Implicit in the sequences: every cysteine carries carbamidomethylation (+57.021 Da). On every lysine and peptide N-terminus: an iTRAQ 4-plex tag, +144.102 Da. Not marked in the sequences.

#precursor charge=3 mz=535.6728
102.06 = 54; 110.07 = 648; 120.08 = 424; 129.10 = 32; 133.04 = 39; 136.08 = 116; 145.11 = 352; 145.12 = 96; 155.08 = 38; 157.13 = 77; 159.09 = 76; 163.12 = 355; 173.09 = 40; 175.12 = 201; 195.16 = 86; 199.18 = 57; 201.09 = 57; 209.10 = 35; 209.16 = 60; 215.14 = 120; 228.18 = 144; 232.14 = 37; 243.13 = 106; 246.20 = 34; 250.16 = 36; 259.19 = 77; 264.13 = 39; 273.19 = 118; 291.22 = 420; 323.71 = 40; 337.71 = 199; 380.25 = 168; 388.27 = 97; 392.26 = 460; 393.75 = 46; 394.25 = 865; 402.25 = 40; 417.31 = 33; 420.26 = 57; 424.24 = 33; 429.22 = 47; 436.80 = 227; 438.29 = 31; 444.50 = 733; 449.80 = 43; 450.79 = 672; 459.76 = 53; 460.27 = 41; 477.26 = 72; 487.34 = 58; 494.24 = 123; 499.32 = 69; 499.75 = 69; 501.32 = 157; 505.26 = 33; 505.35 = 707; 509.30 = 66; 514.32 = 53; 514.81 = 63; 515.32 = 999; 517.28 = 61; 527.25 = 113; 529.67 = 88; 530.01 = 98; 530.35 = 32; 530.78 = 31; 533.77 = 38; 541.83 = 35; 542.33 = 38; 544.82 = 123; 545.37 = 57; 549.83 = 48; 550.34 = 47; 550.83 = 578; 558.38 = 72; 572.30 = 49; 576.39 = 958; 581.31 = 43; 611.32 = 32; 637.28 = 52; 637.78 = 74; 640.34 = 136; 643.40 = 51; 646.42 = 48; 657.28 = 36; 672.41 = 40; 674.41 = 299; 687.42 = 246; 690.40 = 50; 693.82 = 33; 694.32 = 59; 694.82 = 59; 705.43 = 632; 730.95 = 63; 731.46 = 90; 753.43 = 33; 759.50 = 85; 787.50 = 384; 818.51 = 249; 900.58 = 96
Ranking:
1. KQELLEALTK	0.99
Mods: only the fixed ones | Mass error: +5.7 ppm | Matched intensity: 57% | Bond coverage: 9 of 9 | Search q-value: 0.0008 | Organism: Homo sapiens | Measured neutral mass: 1603.997 Da | Residues the ladder does not order: none
Fragment assignments:
ion	m/z
b6 2+	515.32
y4	576.39
b4 2+	394.25
y3	505.35
b5 2+	450.79
y5	705.43
b7 2+	550.83
y2	392.26
y1	291.22
b4	787.50
b3	674.41
y6	818.51
y5-H2O	687.42
b3 2+	337.71
LT internal	215.14
b2 2+	273.19
EL internal	243.13
parent-H2O 3+ isotope	530.01
b5	900.58
parent-H2O 3+	529.67
a4	759.50
y4-H2O	558.38
b1 2+	209.16
y3-H2O	487.34
EA internal	201.09
b2	545.37
E immonium	102.06
a3	646.42
EA-CO internal	173.09
b7-H2O 2+ isotope	542.33
b7-H2O 2+	541.83
b1	417.31

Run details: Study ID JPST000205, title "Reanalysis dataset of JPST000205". The sample analysed here came from Homo sapiens. Recorded for this sample: strain: HCT116; material: cells; health: colorectal cancer; itraq mix: metastatic clone (116, 117) vs non-metastatic parent clone (114, 115). Protease: trypsin. Instrument used: LTQ Orbitrap Velos.